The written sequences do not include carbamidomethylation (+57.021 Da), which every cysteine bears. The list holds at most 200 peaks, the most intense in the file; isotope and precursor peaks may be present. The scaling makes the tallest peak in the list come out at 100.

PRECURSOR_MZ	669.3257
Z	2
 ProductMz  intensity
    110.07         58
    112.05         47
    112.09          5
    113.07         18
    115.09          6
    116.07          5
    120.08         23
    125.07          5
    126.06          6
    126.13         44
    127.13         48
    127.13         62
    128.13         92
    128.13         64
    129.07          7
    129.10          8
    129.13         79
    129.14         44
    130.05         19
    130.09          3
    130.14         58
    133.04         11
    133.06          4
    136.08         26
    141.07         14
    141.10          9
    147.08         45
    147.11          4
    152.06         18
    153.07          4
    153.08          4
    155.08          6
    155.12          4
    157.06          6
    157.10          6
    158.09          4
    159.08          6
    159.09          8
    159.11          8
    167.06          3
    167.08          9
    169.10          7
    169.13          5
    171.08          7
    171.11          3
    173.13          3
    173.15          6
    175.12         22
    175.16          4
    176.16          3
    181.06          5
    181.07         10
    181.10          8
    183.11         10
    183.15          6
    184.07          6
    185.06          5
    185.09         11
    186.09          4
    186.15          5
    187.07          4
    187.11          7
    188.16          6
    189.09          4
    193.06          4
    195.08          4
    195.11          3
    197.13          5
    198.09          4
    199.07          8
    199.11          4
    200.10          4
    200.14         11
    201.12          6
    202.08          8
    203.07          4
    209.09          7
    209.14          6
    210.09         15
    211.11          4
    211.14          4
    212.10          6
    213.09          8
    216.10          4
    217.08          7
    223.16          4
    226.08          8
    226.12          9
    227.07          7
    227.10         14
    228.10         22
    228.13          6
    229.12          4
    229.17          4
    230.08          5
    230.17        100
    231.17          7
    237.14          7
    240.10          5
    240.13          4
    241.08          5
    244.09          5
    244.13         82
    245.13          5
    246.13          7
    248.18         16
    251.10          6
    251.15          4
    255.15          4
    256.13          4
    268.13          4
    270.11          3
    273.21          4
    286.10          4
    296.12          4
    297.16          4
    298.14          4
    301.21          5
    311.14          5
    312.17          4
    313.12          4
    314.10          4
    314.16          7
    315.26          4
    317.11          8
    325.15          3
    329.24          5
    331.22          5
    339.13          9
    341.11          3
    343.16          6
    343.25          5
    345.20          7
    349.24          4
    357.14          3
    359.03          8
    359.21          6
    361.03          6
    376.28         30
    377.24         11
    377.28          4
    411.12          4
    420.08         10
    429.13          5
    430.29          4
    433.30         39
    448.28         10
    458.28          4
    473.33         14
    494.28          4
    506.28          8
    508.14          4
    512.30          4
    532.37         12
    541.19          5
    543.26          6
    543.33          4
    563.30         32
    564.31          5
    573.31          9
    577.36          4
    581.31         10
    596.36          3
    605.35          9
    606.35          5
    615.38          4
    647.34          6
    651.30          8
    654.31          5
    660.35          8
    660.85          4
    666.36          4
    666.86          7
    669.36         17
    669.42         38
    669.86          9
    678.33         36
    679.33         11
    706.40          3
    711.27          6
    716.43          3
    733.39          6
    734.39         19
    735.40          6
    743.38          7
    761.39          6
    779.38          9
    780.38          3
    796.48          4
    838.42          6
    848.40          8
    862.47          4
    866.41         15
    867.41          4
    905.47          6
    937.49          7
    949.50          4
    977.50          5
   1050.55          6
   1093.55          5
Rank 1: unknown
Observed mass: 1336.637 Da

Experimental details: Species: Mus musculus. Conditions of this sample: strain: C57BL/6J; material: pancreatic islets. Fragment m/z values are accurate only to about 0.5.